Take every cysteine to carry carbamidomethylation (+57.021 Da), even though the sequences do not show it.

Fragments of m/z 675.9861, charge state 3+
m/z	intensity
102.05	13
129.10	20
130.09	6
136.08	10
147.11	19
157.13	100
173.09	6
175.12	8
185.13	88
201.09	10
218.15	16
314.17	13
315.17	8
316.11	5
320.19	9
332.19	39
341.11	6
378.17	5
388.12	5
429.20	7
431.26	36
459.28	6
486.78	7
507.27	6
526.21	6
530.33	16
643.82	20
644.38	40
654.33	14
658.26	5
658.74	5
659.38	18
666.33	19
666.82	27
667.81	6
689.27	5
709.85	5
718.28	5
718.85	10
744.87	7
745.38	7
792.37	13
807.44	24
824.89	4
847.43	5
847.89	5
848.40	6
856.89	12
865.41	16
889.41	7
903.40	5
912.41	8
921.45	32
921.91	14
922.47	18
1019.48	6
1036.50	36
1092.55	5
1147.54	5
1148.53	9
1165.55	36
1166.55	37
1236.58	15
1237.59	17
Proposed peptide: ALEEM[+15.9949]EGSDNFKPNTSIK - strong, 90%
Molecular formula: C85H136N22O33S
Monoisotopic mass: 2024.9361 Da
Error: +0.2 ppm
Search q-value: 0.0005
Source protein: Chaperone protein DnaJ (dnaJ, A0A412XUR8)
Neutral mass: 2024.936 Da
Order not shown by the fragments: A1-L2, G7-K12, P13-I17
Ion assignments: 157.13 a2, 185.13 b2, 129.10 y1-H2O, 147.11 y1, 659.38 y6, 654.33 y12(2+), 792.37 y14(2+), 314.17 b3, 102.05 Imm-E, 856.89 y15(2+), 718.85 y13(2+), 912.41 y16-H2O(2+), 130.09 y1-NH3, 847.89 y15-H2O(2+), 709.85 y13-H2O(2+), 824.89 y15-CH4SO(2+)
Likely co-fragmented peptide: LAEDNYNVVNAK (2+), giving 218.15 y2, 332.19 y3, 429.20 b4, 431.26 y4, 530.33 y5, 644.38 y6, 807.44 y7, 1036.50 y9, 1165.55 y10, 1236.58 y11

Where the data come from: Cleavage enzyme: trypsin. Instrument: Orbitrap Exploris 480; fragmentation: HCD.